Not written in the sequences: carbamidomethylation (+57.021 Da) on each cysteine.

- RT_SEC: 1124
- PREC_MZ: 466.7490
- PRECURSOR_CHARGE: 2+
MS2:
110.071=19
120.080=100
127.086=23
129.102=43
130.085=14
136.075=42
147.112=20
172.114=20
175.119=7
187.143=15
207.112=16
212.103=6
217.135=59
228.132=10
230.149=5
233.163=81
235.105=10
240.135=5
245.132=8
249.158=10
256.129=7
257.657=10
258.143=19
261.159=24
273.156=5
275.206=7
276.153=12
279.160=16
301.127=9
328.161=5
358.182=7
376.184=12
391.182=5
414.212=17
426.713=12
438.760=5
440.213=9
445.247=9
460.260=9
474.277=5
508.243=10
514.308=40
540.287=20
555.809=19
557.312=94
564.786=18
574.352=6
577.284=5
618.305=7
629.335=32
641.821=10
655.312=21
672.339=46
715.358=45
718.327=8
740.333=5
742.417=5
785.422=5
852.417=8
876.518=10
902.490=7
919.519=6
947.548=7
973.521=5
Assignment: FLDPK(carb)NR, probability 90%
PTMs: carbamylation on K5; Chemical formula: C41H65N13O12; Calculated mass: 931.4876 Da; Precursor error: -4.4 ppm; From protein: F-actin-capping protein subunit alpha-2 (CAPZA2, P47755); Residues whose order the peaks leave open: K5-N6
Fragment assignments: [(120.080, "immonium F"), (175.119, "y1"), (233.163, "a2"), (261.159, "b2"), (279.160, "y4(2+)"), (328.161, "y5-NH3(2+)"), (376.184, "b3"), (460.260, "y3"), (540.287, "y4-NH3"), (557.312, "y4"), (655.312, "y5-NH3"), (672.339, "y5"), (785.422, "y6")]

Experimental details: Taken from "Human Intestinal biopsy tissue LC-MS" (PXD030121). Source organism: Homo sapiens. The sample: material: colon biopsy tissue; clinical group: severe ulcerative colitis; treatment: none (no infliximab history). Digestion enzyme: trypsin. Data were collected with HCD fragmentation on Orbitrap Exploris 480.